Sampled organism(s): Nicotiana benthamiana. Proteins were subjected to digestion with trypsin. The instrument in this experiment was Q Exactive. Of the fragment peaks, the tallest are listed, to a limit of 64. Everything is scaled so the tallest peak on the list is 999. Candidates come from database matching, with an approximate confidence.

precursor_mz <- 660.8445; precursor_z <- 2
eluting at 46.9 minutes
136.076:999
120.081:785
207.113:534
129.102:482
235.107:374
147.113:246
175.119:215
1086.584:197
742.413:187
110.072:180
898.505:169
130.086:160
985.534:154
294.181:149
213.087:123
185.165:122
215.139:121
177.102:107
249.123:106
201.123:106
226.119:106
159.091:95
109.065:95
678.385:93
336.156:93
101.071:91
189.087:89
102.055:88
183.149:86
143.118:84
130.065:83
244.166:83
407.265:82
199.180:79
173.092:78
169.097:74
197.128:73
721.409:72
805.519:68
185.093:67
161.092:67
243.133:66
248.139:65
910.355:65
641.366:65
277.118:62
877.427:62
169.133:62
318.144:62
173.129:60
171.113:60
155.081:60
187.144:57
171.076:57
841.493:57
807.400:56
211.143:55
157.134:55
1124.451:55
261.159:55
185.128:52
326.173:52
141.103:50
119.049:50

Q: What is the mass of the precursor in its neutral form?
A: A neutral mass of 1319.674 Da follows from (m/z − 1.00728) × 2.

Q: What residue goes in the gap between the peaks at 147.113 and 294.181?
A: Observed difference: 147.068. Matching residue: phenylalanine (F). Residue mass: 147.068.

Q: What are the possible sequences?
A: YATSGVTSFLFK
Estimated probability: 0.99

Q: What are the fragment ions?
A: 120.081 [imm. F]; 129.102 [y1-H2O]; 130.086 [y1-NH3]; 136.076 [imm. Y]; 147.113 [y1]; 155.081 [int. AT-H2O]; 161.092 [int. TS-CO]; 171.076 [int. TS-H2O]; 173.092 [int. AT]; 173.129 [int. VT-CO]; 189.087 [int. TS]; 201.123 [int. VT]; 207.113 [a2]; 235.107 [b2]; 261.159 [int. FL]; 294.181 [y2]; 318.144 [b3-H2O]; 336.156 [b3]; 407.265 [y3]; 641.366 [y5]; 742.413 [y6]; 898.505 [y8]; 985.534 [y9]; 1086.584 [y10]

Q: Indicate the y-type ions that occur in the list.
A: y1, y2, y3, y5, y6, y8, y9 and y10.

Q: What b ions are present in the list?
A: b2 and b3.